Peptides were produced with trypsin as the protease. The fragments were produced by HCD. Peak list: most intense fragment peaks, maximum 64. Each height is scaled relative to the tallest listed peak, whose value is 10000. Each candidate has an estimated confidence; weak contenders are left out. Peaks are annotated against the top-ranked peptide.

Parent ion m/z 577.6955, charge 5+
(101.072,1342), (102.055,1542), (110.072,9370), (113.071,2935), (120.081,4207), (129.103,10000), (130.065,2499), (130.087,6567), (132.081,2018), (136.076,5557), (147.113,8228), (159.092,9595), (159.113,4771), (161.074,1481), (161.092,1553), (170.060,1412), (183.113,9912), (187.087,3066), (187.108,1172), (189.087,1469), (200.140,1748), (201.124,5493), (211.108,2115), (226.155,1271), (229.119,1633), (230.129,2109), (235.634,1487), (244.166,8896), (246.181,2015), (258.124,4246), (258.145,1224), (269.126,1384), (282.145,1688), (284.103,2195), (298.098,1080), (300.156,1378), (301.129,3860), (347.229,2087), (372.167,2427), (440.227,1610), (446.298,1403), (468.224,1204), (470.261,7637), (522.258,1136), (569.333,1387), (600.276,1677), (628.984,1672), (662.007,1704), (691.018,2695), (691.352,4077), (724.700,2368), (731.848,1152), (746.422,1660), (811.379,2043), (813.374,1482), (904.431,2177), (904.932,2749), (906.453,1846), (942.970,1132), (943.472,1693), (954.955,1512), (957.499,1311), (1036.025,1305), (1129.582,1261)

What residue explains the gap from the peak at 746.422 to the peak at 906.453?
The separation is 160.031, consistent with cysteine (C) with carbamidomethylation at residue mass 160.031.

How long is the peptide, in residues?
25 residues long.

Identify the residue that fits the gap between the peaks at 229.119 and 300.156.
gap=71.037; residue=alanine (A); residue mass=71.037

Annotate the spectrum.
y1 at 147.113 | y2 at 246.181 | y3 at 347.229 | y4 at 446.298 | y6 at 746.422 | y7 at 906.453 | y8++ at 522.258 | y16++ at 942.970 | y16+++ at 628.984 | y17+++ at 662.007 | y18++ at 1036.025 | y18+++ at 691.018 | y19+++ at 724.700 | b2 at 229.119 | b3 at 300.156 | b5 at 600.276 | y1-H2O at 129.103 | y1-NH3 at 130.087 | b2-H2O at 211.108 | b3-H2O at 282.145 | b4-H2O at 468.224 | a1 at 102.055 | a2 at 201.124 | int SV-CO at 159.113 | int TS-CO at 161.092 | int SV at 187.108 | int TS at 189.087 | int AW-CO at 230.129 | int AW at 258.124 | int HC(+57.02) at 298.098 | int WN at 301.129 | int AWN at 372.167 | imm. H at 110.072 | imm. Y at 136.076 | imm. W at 159.092 | y18+++ isotope at 691.352 | y16++ isotope at 943.472

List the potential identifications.
EVAWNLTSVDLVRASEAHC(+57.02)HYVTVK
P(correct): 0.99